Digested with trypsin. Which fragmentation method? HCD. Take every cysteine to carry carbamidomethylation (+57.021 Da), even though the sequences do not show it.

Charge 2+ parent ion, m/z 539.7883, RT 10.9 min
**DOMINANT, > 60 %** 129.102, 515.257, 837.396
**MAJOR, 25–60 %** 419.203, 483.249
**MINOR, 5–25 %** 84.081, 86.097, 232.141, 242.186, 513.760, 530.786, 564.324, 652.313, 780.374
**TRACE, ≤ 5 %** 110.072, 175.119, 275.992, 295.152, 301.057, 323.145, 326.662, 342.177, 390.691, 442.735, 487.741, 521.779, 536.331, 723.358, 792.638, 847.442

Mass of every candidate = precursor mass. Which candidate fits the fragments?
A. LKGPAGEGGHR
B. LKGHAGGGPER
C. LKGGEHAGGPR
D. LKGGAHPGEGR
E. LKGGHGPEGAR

D, LKGGAHPGEGR. How many b and y ions does each candidate match? 7 for A, 9 for B, 8 for C, 14 for D and 8 for E.

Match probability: 99%
Labelled peaks:
K-NH3 immonium	84.08
L/I immonium	86.10
H immonium	110.07
y1	175.12
y2	232.14
b2	242.19
internal GGAH	323.15
y6++	326.66
y8++	390.69
y9++	419.20
y10++	483.25
y5	515.26
precursor-H2O++	530.79
a6	536.33
b6	564.32
y6	652.31
y7	723.36
y8	780.37
y9	837.40
b9	847.44